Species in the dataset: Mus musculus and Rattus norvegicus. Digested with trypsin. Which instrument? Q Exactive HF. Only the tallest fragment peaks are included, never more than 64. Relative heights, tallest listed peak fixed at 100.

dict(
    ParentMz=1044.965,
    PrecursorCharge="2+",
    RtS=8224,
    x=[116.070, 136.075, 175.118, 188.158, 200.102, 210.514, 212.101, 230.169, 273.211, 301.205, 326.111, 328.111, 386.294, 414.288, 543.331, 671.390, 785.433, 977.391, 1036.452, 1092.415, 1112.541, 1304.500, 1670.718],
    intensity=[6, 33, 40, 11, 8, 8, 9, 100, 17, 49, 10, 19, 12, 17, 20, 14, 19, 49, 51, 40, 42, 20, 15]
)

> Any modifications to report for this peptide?
Yes, report a TMT 6/10/11-plex tag on the N-terminus and methylthio (MMTS) blocking on C13.

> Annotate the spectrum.
- 136.075: immonium Y
- 175.118: y1
- 200.102: internal-AQ
- 212.101: internal-NP
- 230.169: cleaved tag
- 273.211: a1
- 301.205: b1
- 328.111: internal-PDD
- 386.294: a2
- 414.288: b2
- 543.331: b3
- 671.390: b4
- 785.433: b5
- 977.391: y7
- 1036.452: prec-NH3 2+
- 1092.415: y8
- 1112.541: b8
- 1304.500: y10

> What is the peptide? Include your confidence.
[+229.1629]-ALEQNPDDAQYYC[+45.9877]QR
Reliability: very high
Other possibilities: n/a

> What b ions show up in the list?
b1, b2, b3, b4, b5 and b8.

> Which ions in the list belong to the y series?
y1, y7, y8 and y10.